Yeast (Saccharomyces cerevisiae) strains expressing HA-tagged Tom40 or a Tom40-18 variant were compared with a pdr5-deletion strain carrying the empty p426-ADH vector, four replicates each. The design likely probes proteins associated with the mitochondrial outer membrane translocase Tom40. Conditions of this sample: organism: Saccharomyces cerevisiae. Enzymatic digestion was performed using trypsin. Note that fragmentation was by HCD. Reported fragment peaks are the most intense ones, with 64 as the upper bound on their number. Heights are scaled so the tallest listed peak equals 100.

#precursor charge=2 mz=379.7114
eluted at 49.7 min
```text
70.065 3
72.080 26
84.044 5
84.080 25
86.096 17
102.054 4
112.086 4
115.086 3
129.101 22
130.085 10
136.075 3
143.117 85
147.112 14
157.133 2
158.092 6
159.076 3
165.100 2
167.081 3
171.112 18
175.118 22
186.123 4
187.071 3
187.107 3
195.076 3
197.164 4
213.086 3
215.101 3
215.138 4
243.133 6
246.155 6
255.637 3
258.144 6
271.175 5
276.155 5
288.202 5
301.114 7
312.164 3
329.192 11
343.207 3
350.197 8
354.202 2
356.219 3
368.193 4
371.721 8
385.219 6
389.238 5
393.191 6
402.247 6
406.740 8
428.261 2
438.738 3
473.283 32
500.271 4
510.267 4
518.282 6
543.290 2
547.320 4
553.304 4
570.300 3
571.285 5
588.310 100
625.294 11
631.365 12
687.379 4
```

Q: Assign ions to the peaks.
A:
  175.12 y1 +R
  288.20 y2 +L
  402.25 y3 +N
  473.28 y4 +A
  588.31 y5 +D
  687.38 y6 +V
  171.11 b2 +AV
  158.09 y1-NH3
  271.18 y2-NH3
  385.22 y3-NH3
  570.30 y5-H2O
  571.29 y5-NH3
  143.12 a2
  258.14 a3
  159.08 internal DA-CO
  187.07 internal DA
  187.11 internal VD-CO
  215.10 internal VD
  301.11 internal DAN
  72.08 imm V
  86.10 imm L/I
  112.09 imm R-NH3

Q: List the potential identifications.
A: AVDANLR (confidence 0.99)